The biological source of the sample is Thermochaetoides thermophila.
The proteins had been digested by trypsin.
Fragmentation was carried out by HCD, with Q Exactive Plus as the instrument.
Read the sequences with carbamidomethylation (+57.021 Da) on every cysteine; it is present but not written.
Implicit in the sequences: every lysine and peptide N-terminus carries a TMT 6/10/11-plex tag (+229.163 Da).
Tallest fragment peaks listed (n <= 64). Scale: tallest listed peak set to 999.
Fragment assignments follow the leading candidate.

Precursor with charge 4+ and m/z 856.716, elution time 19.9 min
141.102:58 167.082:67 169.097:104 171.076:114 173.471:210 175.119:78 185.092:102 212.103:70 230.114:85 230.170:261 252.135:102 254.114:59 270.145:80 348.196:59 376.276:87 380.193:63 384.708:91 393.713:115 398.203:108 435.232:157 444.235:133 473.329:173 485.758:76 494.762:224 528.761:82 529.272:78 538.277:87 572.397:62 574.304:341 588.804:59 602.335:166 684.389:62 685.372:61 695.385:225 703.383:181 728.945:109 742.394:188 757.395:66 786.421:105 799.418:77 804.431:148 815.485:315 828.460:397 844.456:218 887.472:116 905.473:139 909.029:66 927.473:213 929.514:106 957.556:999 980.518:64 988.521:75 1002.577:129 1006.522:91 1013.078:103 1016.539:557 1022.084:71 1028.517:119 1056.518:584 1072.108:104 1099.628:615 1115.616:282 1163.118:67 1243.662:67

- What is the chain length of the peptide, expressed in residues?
  Number of residues: 29.

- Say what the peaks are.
    175.119 y1
  230.170 intact tag
  348.196 y6^2
  602.335 b4
  685.372 b5-H2O
  695.385 y6
  703.383 b5
  728.945 y11^2
  786.421 b6-H2O
  804.431 b6
  815.485 int(PSSSVK)
  887.472 b7-H2O
  905.473 b7
  909.029 y15^2
  957.556 y16^2
  988.521 b8-H2O
  1002.577 y9
  1006.522 b8
  1013.078 y17-NH3^2
  1072.108 y18^2
  1099.628 y10
  1115.616 y19^2
  1163.118 b19^2

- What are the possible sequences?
  AATETTTTSTSTQPSSSVKPPPLPPQPTR
Match confidence: secure, 99%